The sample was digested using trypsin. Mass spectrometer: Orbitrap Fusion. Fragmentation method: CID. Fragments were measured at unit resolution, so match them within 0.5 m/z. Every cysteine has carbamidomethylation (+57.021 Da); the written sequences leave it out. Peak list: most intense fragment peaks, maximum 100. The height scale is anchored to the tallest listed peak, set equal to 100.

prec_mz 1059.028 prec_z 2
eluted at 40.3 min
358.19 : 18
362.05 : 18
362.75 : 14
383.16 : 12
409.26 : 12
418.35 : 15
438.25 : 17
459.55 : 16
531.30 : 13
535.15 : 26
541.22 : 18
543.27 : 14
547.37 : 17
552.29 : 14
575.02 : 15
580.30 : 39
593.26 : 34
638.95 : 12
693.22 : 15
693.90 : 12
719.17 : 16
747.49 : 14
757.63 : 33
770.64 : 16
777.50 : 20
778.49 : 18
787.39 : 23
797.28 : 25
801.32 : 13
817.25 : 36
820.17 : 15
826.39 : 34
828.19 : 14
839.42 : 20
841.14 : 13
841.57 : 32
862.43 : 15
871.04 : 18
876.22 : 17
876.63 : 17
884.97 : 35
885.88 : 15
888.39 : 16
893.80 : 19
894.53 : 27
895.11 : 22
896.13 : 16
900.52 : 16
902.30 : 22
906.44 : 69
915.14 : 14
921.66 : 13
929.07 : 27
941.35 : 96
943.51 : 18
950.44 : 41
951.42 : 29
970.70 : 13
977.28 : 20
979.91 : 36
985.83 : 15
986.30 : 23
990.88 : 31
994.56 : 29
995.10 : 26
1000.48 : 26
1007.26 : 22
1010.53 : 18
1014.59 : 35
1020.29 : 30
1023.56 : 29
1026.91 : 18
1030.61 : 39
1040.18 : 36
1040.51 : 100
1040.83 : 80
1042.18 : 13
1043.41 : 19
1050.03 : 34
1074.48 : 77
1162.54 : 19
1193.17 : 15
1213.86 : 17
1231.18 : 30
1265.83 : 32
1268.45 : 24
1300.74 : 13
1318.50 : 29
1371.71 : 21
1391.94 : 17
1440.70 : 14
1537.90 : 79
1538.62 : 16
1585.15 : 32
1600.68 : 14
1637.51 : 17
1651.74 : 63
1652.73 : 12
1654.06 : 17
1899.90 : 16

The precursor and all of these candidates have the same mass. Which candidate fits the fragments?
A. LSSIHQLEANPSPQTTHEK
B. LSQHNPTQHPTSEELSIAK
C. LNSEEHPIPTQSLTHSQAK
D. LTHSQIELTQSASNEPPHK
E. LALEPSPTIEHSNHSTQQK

Candidate B.

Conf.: 99%
Ions assigned: 418.35 y(4) | 438.25 a(4) | 531.30 y(5) | 552.29 a(5) | 580.30 b(5) | 826.39 y(15)^2 | 876.63 y(8) | 888.39 b(8)-H2O | 895.11 y(16)^2 | 906.44 b(8) | 1043.41 b(9) | 1050.03 parent-H2O^2 | 1074.48 y(10) | 1440.70 y(13) | 1537.90 y(14) | 1651.74 y(15) | 1652.73 y(15) iso1 | 1899.90 b(17)